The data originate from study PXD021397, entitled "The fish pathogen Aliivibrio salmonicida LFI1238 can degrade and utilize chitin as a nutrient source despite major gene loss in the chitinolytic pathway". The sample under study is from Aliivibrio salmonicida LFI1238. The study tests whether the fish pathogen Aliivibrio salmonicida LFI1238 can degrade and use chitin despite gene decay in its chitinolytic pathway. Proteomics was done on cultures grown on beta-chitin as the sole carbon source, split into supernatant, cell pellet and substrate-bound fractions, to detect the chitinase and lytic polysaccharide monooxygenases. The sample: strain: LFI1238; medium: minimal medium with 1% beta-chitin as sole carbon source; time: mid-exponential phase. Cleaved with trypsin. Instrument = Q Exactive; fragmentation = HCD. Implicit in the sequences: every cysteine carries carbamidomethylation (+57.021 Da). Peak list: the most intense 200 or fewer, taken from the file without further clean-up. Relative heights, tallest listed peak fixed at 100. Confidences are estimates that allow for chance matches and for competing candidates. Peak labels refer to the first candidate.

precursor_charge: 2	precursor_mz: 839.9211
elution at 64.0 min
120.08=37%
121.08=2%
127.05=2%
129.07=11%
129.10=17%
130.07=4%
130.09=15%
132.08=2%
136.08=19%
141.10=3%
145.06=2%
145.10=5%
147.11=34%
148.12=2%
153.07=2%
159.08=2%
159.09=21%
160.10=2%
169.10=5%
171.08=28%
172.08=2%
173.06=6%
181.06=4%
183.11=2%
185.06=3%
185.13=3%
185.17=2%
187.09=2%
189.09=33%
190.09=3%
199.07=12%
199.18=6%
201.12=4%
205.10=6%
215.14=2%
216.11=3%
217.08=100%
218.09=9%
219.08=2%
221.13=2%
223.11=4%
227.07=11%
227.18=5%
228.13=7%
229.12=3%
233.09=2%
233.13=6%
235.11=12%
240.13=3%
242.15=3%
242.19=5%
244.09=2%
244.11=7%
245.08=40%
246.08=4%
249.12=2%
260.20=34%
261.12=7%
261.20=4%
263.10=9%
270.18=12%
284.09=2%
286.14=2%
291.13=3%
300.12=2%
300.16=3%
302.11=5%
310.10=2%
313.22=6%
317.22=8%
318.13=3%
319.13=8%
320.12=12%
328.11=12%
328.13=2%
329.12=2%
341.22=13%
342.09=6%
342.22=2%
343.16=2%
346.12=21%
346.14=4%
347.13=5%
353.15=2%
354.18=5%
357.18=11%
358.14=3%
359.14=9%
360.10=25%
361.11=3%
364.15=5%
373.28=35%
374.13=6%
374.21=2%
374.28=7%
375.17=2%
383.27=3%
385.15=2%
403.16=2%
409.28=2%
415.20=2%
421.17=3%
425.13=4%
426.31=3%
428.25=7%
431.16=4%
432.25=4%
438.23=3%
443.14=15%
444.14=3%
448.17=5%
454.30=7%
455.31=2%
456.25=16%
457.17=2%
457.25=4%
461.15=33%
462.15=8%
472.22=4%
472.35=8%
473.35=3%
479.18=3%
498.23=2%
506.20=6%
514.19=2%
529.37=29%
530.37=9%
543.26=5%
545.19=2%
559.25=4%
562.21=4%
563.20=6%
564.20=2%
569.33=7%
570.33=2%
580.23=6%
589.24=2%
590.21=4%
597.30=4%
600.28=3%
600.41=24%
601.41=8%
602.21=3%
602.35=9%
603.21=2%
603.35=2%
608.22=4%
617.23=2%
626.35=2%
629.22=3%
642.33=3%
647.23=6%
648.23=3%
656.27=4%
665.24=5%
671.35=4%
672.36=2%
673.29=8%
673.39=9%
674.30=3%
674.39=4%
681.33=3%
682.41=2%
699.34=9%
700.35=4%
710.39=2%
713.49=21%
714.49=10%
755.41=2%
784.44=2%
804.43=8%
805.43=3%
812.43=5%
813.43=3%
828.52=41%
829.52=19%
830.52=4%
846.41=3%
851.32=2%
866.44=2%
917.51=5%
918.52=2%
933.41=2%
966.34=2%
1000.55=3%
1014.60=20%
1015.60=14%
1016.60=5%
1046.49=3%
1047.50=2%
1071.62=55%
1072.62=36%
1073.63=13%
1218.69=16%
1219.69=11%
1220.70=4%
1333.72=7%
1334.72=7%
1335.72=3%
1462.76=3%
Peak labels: b2 = 217.08; y10 = 1071.62; y8 = 828.52; int(DE) = 245.08; immonium F = 120.08; y10 isotope = 1072.62; y3 = 373.28; y1 = 147.11; y2 = 260.20; b4 = 461.15; a2 = 189.09; y5 = 529.37; int(DED) = 360.10; y6 = 600.41; immonium W = 159.09; y7 = 713.49; b3 = 346.12; y9 = 1014.60; y8 isotope = 829.52; y1-H2O = 129.10; y11 = 1218.69; b4-H2O = 443.14; y1-NH3 = 130.09; y9 isotope = 1015.60; int(LAGV) = 341.22; y10 2nd isotope = 1073.63; b2-H2O = 199.07; int(GVI) = 270.18; int(DFG) = 320.12; b3-H2O = 328.11; int(DF-CO) = 235.11; y11 isotope = 1219.69; int(DE-H2O) = 227.07; int(DLAG) = 357.18; int(AG) = 129.07; y7 isotope = 714.49; int(DF) = 263.10; b2 isotope = 218.09; int(GWD) = 359.14; y5 isotope = 530.37; y6 isotope = 601.41; b4 isotope = 462.15; y4 = 472.35; y3 isotope = 374.28; y12 = 1333.72; y12 isotope = 1334.72; int(AGV) = 228.13; int(GW) = 244.11; a5 = 580.23; int(IL-CO) = 199.18; int(DFGW) = 506.20; int(FG) = 205.10; int(DED-H2O) = 342.09; b6-H2O = 647.23; int(WD) = 302.11; y2-H2O = 242.19; b6 = 665.24; y9 2nd isotope = 1016.60; b3 isotope = 347.13; int(IL) = 227.18; y11 2nd isotope = 1220.70; b5 = 608.22; y8 2nd isotope = 830.52; b5-H2O = 590.21; int(DE) isotope = 246.08; int(DL-CO) = 201.12; y2 isotope = 261.20; int(GWDL) = 472.22; b4-H2O isotope = 444.14; int(DL) = 229.12; int(DLA) = 300.16; y13 = 1462.76; int(GVIL) = 383.27; int(LAG) = 242.15; y12 2nd isotope = 1335.72; int(GW-CO) = 216.11; b6-H2O isotope = 648.23; int(LA) = 185.13; int(DED) isotope = 361.11; a3 = 318.13; y4 isotope = 473.35; a2 isotope = 190.09; b7 = 851.32; int(LAGV) isotope = 342.22; int(WDL) = 415.20; immonium F isotope = 121.08; y1 isotope = 148.12; b3-H2O isotope = 329.12; immonium W isotope = 160.10; b8 = 966.34
Likeliest peptide: TDEDFGWDLAGVILK
Match confidence: very high
Competing matches: none
Molecular formula: C77H115N17O25 | Calculated monoisotopic mass: 1677.8250 Da | Precursor error: +1.6 ppm | Intensity explained: 72% | Cleavages seen: 13 of 14 | Protein: Lipoprotein NlpI (nlpI, B6ENE7) | Residues: 196-210 | Organism: Aliivibrio salmonicida | Residues whose order the peaks leave open: T1-D2